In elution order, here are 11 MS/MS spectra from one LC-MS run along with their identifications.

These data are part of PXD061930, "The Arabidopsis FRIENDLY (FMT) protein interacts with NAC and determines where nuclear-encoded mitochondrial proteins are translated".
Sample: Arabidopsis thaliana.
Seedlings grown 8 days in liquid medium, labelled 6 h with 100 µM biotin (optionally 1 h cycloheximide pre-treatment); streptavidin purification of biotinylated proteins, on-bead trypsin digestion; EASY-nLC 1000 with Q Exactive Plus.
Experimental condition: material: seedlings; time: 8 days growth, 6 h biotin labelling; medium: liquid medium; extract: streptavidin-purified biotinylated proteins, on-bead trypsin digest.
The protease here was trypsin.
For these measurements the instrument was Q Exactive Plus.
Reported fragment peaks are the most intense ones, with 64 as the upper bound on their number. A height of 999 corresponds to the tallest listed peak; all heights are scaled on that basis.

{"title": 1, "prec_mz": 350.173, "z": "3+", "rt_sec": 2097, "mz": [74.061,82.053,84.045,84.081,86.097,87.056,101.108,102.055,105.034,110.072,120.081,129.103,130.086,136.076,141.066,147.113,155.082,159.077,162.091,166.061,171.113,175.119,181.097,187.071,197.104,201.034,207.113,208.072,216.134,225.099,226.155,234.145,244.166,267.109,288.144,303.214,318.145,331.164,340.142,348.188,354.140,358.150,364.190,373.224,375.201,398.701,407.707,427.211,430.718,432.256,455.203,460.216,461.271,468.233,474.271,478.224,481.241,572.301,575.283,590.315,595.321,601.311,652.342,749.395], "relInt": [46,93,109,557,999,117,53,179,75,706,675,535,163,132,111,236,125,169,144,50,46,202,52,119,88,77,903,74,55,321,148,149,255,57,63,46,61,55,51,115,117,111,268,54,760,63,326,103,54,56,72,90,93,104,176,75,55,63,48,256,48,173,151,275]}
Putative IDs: {"SFSHELNSK": "99%"}
Share of listed intensity explained: 62%
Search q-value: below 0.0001
Neutral mass: 1047.497 Da
Fragment ions:
m/z 74.061: y1++
m/z 84.045: Imm-E-H2O
m/z 84.081: Imm-K-NH3
m/z 86.097: Imm-L/I
m/z 87.056: Imm-N
m/z 101.108: Imm-K
m/z 102.055: Imm-E
m/z 110.072: Imm-H
m/z 120.081: Imm-F
m/z 129.103: y1-H2O+
m/z 130.086: y1-NH3+
m/z 147.113: y1+
m/z 197.104: internal SH-CO
m/z 207.113: a2+
m/z 216.134: y2-H2O+
m/z 225.099: internal SH
m/z 234.145: y2+
m/z 267.109: internal HE
m/z 331.164: y3-NH3+
m/z 348.188: y3+
m/z 354.140: internal SHE
m/z 364.190: y6++
m/z 398.701: y7-H2O++
m/z 407.707: y7++
m/z 461.271: y4+
m/z 481.241: y8++
m/z 572.301: y5-H2O+
m/z 590.315: y5+

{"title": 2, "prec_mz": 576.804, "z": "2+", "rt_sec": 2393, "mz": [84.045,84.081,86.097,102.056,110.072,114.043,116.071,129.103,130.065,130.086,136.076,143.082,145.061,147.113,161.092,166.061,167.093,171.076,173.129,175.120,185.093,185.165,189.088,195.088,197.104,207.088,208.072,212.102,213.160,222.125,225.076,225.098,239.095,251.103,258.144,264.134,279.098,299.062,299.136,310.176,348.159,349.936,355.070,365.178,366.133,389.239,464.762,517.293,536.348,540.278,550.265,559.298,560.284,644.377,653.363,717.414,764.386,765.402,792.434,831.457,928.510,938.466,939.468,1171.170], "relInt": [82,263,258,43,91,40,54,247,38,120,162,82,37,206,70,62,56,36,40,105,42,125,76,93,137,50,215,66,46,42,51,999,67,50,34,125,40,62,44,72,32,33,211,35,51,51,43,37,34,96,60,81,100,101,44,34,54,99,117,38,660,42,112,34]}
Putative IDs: {"SHPNSLQLEK": "99%"}
Share of listed intensity explained: 54%
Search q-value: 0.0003
Neutral mass: 1151.593 Da
Fragment ions:
m/z 84.045: Imm-E-H2O
m/z 84.081: Imm-K-NH3
m/z 86.097: Imm-L/I
m/z 102.056: Imm-E
m/z 110.072: Imm-H
m/z 129.103: y1-H2O+
m/z 130.086: y1-NH3+
m/z 147.113: y1+
m/z 197.104: a2+
m/z 207.088: b2-H2O+
m/z 212.102: internal PN
m/z 225.098: b2+
m/z 258.144: y2-H2O+
m/z 299.136: internal PNS
m/z 389.239: y3+
m/z 464.762: y8++
m/z 517.293: y4+
m/z 540.278: internal PNSLQ
m/z 653.363: internal PNSLQL
m/z 717.414: y6+
m/z 831.457: y7+
m/z 928.510: y8+

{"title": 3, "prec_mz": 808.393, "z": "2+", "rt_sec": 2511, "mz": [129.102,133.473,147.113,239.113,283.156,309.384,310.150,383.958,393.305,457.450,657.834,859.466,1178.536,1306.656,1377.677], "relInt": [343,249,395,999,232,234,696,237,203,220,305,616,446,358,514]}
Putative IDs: {"THAKEEEINSMQAK": "90%"}
Share of listed intensity explained: 62%
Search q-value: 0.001
Neutral mass: 1614.771 Da
Fragment ions:
m/z 129.102: y1-H2O+
m/z 147.113: y1+
m/z 239.113: b2+
m/z 310.150: b3+
m/z 1178.536: y10+
m/z 1306.656: y11+
m/z 1377.677: y12+

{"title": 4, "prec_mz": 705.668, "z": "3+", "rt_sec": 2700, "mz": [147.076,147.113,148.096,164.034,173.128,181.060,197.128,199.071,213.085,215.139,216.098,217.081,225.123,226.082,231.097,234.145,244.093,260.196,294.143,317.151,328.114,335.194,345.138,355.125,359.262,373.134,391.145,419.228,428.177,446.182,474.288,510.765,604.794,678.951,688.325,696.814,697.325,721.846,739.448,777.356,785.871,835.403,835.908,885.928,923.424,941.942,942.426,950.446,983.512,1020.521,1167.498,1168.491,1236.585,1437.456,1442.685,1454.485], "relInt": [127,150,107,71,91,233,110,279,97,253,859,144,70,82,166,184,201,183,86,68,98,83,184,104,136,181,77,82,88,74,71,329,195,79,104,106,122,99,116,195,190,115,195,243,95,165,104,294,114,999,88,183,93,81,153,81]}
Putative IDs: {"SQETVQDENTEDKHDVLK": "99%"}
Share of listed intensity explained: 53%
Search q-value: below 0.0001
Neutral mass: 2113.982 Da
Fragment ions:
m/z 147.113: y1+
m/z 199.071: b2-NH3+
m/z 213.085: internal ET-H2O
m/z 216.098: b2+
m/z 231.097: internal ET
m/z 244.093: internal QD
m/z 260.196: y2+
m/z 317.151: a3+
m/z 328.114: b3-NH3+
m/z 345.138: b3+
m/z 355.125: internal QDE-H2O
m/z 359.262: y3+
m/z 373.134: internal QDE
m/z 419.228: y7-NH3++
m/z 428.177: b4-H2O+
m/z 446.182: b4+
m/z 474.288: y4+
m/z 721.846: y12++
m/z 739.448: y6+
m/z 777.356: y13-NH3++
m/z 785.871: y13++
m/z 835.403: y14++
m/z 835.908: y14++ iso1
m/z 885.928: y15++
m/z 941.942: y16-NH3++
m/z 950.446: y16++
m/z 983.512: y8+
m/z 1442.685: y12+

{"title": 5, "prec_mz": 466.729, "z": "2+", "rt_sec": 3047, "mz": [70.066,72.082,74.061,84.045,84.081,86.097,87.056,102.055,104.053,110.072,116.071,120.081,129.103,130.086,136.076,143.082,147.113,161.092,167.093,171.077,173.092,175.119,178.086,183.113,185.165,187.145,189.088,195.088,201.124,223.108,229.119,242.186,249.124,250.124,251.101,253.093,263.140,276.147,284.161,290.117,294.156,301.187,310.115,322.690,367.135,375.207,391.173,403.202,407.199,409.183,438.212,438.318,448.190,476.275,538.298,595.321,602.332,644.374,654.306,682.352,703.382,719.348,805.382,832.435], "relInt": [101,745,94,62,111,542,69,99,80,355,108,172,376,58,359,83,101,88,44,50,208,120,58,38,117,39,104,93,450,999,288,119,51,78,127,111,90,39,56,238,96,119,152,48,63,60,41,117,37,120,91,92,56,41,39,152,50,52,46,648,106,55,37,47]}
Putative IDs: {"SYSGSLYR": "99%"}
Share of listed intensity explained: 31%
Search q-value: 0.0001
Neutral mass: 931.443 Da
Fragment ions:
m/z 86.097: Imm-L/I
m/z 136.076: Imm-Y
m/z 175.119: y1+
m/z 223.108: a2+
m/z 251.101: b2+
m/z 538.298: y4+
m/z 595.321: y5+
m/z 682.352: y6+

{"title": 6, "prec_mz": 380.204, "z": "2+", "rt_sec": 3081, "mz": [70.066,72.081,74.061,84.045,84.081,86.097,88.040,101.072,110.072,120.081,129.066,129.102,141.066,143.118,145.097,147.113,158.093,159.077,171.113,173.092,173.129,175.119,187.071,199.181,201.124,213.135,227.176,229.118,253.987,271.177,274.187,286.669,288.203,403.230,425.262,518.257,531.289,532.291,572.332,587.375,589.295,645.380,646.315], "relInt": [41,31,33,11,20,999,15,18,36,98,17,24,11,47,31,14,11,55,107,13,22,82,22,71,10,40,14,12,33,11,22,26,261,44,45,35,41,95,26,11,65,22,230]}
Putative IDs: {"LGADDLR": "99%"}
Share of listed intensity explained: 71%
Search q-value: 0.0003
Neutral mass: 758.393 Da
Fragment ions:
m/z 86.097: Imm-L/I
m/z 88.040: Imm-D
m/z 101.072: internal GA-CO
m/z 129.066: internal GA
m/z 143.118: a2+
m/z 158.093: y1-NH3+
m/z 159.077: internal AD-CO
m/z 171.113: b2+
m/z 175.119: y1+
m/z 187.071: internal AD
m/z 201.124: internal DL-CO
m/z 229.118: internal DL
m/z 271.177: y2-NH3+
m/z 288.203: y2+
m/z 403.230: y3+
m/z 518.257: y4+
m/z 589.295: y5+
m/z 646.315: y6+

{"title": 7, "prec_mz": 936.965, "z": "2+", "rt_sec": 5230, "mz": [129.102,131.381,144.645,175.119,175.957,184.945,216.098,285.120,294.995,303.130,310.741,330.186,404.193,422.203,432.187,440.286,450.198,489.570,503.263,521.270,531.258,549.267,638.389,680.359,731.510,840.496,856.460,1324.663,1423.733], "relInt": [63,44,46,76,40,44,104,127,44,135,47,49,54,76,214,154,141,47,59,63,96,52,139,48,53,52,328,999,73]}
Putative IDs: {"TNSFVPEEETTPTPPVK": "90%"}
Share of listed intensity explained: 70%
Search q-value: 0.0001
Neutral mass: 1871.915 Da
Fragment ions:
m/z 129.102: y1-H2O+
m/z 216.098: b2+
m/z 285.120: b3-H2O+
m/z 303.130: b3+
m/z 422.203: a4+
m/z 432.187: b4-H2O+
m/z 440.286: y4+
m/z 450.198: b4+
m/z 521.270: a5+
m/z 531.258: b5-H2O+
m/z 549.267: b5+
m/z 638.389: y6+
m/z 1324.663: y12+
m/z 1423.733: y13+

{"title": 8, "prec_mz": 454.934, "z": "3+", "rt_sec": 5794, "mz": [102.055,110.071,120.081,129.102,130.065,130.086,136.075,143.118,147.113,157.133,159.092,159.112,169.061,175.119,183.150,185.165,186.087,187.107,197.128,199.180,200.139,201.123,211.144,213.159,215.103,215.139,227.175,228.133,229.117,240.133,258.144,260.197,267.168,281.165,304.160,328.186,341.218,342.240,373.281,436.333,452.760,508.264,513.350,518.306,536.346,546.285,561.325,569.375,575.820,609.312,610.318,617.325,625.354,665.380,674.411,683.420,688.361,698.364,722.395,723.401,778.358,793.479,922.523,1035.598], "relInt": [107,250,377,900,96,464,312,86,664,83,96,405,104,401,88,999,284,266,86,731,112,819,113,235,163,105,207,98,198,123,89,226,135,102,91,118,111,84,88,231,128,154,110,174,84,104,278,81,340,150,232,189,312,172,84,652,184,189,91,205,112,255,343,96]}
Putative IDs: {"IVDIEKEYLLK": "99%"}
Share of listed intensity explained: 40%
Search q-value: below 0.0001
Neutral mass: 1361.780 Da
Fragment ions:
m/z 102.055: Imm-E
m/z 129.102: y1-H2O+
m/z 130.086: y1-NH3+
m/z 136.075: Imm-Y
m/z 147.113: y1+
m/z 185.165: a2+
m/z 213.159: b2+
m/z 260.197: y2+
m/z 328.186: b3+
m/z 373.281: y3+
m/z 452.760: y7-H2O++
m/z 518.306: y8++
m/z 536.346: y4+
m/z 575.820: y9++
m/z 625.354: y10++
m/z 665.380: y5+
m/z 793.479: y6+
m/z 922.523: y7+
m/z 1035.598: y8+

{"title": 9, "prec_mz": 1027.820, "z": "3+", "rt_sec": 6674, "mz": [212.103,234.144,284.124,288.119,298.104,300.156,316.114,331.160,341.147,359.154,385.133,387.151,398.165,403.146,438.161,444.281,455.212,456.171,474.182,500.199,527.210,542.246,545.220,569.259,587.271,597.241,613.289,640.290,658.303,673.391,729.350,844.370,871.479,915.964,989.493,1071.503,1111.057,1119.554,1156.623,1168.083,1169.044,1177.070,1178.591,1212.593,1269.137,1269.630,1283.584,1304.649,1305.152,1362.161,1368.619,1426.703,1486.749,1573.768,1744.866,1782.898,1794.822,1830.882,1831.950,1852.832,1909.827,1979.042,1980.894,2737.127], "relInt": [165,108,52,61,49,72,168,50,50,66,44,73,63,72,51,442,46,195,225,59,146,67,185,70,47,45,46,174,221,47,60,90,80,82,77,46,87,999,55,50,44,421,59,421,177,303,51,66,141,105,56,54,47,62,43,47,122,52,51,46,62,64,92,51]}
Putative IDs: {"ASAEDALADPYFSGLSNSEREPTTQPISK": "90%"}
Share of listed intensity explained: 81%
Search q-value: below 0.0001
Neutral mass: 3080.438 Da
Fragment ions:
m/z 212.103: b3-H2O+
m/z 234.144: y2+
m/z 284.124: internal ADP
m/z 288.119: internal SAE
m/z 298.104: internal AED-H2O
m/z 300.156: internal DAL
m/z 316.114: internal AED
m/z 331.160: a4+
m/z 341.147: b4-H2O+
m/z 359.154: b4+
m/z 387.151: internal AEDA
m/z 403.146: internal SAED
m/z 444.281: y4+
m/z 456.171: b5-H2O+
m/z 474.182: b5+
m/z 527.210: b6-H2O+
m/z 545.220: b6+
m/z 640.290: b7-H2O+
m/z 658.303: b7+
m/z 673.391: y6+
m/z 729.350: b8+
m/z 844.370: b9+
m/z 871.479: y8+
m/z 915.964: y17++
m/z 989.493: y18++
m/z 1111.057: y20-NH3++
m/z 1119.554: y20++
m/z 1156.623: y10+
m/z 1168.083: y21-H2O++
m/z 1177.070: y21++
m/z 1212.593: y22++
m/z 1269.137: y23++
m/z 1269.630: y23++ iso1
m/z 1304.649: y24++
m/z 1305.152: y24++ iso1
m/z 1362.161: y25++
m/z 1426.703: y26++
m/z 1486.749: y13+
m/z 1573.768: y14+

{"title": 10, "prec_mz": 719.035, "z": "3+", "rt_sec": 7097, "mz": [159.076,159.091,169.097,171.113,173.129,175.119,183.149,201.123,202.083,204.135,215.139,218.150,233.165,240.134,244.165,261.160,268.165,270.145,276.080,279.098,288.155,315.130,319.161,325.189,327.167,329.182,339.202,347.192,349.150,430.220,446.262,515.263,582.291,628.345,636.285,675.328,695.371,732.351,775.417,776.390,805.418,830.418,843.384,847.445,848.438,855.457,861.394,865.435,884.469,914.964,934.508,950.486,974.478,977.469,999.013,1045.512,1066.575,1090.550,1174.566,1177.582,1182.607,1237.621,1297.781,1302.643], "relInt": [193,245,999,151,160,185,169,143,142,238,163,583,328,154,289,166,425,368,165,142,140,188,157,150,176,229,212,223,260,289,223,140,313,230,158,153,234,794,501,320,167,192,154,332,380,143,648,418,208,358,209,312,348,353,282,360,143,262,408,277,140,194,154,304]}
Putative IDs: {"GTPAVANEIKEALEGNDVEAK": "99%"}
Share of listed intensity explained: 45%
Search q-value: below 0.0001
Neutral mass: 2154.083 Da
Fragment ions:
m/z 159.076: b2+
m/z 201.123: y2-NH3+
m/z 218.150: y2+
m/z 268.165: internal PAV
m/z 270.145: internal TPA
m/z 315.130: internal ANE
m/z 327.167: b4+
m/z 329.182: y3-H2O+
m/z 339.202: internal PAVA
m/z 347.192: y3+
m/z 446.262: y4+
m/z 582.291: internal PAVANE
m/z 675.328: y6+
m/z 732.351: y7+
m/z 843.384: y8-H2O+
m/z 861.394: y8+
m/z 865.435: y16++
m/z 914.964: y17++
m/z 950.486: y18++
m/z 974.478: y9+
m/z 999.013: y19++
m/z 1045.512: y10+
m/z 1174.566: y11+
m/z 1302.643: y12+

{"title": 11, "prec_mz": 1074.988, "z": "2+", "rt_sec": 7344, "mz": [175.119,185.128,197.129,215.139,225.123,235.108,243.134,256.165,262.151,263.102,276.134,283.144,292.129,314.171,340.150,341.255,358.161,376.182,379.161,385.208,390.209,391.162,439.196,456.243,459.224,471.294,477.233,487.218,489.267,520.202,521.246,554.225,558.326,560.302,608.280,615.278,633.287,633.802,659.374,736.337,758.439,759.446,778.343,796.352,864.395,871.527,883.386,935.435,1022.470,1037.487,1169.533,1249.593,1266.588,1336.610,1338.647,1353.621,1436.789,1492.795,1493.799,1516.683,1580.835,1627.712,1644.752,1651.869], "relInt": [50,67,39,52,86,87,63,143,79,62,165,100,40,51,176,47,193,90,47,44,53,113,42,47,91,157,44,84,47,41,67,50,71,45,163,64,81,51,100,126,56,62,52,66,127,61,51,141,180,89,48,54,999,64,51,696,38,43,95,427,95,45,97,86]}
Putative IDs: {"ELDFQYSPFSAQQSMQSR": "99%"}
Share of listed intensity explained: 71%
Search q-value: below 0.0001
Neutral mass: 2147.961 Da
Fragment ions:
m/z 175.119: y1+
m/z 215.139: a2+
m/z 225.123: b2-H2O+
m/z 235.108: internal FS
m/z 243.134: b2+
m/z 262.151: y2+
m/z 263.102: internal DF
m/z 276.134: internal FQ
m/z 292.129: internal QY
m/z 340.150: b3-H2O+
m/z 358.161: b3+
m/z 379.161: internal QYS
m/z 390.209: y3+
m/z 391.162: internal DFQ
m/z 439.196: internal FQY
m/z 487.218: b4-H2O+
m/z 521.246: y4+
m/z 554.225: internal DFQY
m/z 608.280: y5+
m/z 615.278: b5-H2O+
m/z 633.287: b5+
m/z 633.802: y11++
m/z 736.337: y6+
m/z 778.343: b6-H2O+
m/z 796.352: b6+
m/z 864.395: y7+
m/z 883.386: b7+
m/z 935.435: y8+
m/z 1022.470: y9+
m/z 1169.533: y10+
m/z 1266.588: y11+
m/z 1353.621: y12+
m/z 1516.683: y13+
m/z 1627.712: y14-NH3+
m/z 1644.752: y14+
Likely also present: LAALEASGSTNYVLVTSPAVGK, charge 2, m/z 1074.58; its peaks: b2+ 185.128, b3+ 256.165, y5+ 471.294, y6+ 558.326, y7+ 659.374, y8+ 758.439, y9+ 871.527, y15+ 1492.795